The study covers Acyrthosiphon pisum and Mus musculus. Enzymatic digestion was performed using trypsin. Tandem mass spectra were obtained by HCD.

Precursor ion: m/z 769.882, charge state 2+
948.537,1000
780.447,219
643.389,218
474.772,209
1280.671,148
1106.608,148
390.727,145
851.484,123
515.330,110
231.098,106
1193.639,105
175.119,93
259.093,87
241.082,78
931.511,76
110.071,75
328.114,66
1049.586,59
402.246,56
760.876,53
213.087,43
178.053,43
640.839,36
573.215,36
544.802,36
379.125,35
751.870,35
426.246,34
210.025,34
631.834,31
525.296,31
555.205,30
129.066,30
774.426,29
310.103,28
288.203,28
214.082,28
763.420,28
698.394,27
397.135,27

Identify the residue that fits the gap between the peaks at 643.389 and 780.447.
That is a gap of 137.058, so it matches histidine (H) (residue mass 137.059).

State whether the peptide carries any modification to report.
No modification to report.

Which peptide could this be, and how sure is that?
EESSGTPAHQLNLR 99%

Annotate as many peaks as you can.
- immonium H, 110.071
- y_1+, 175.119
- a_2+, 231.098
- b_2-H2O+, 241.082
- b_2+, 259.093
- y_2+, 288.203
- b_3-H2O+, 328.114
- y_3+, 402.246
- y_7++, 426.246
- y_8++, 474.772
- y_4+, 515.330
- y_9++, 525.296
- y_10-H2O++, 544.802
- b_6-H2O+, 573.215
- y_12-H2O++, 631.834
- y_12++, 640.839
- y_5+, 643.389
- parent-H2O++, 760.876
- y_6-NH3+, 763.420
- y_6+, 780.447
- y_7+, 851.484
- y_8-NH3+, 931.511
- y_8+, 948.537
- y_9+, 1049.586
- y_10+, 1106.608
- y_11+, 1193.639
- y_12+, 1280.671

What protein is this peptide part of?
Fermitin family homolog 2 (Fermt2, Q8CIB5, Mus musculus), residues 411 to 424.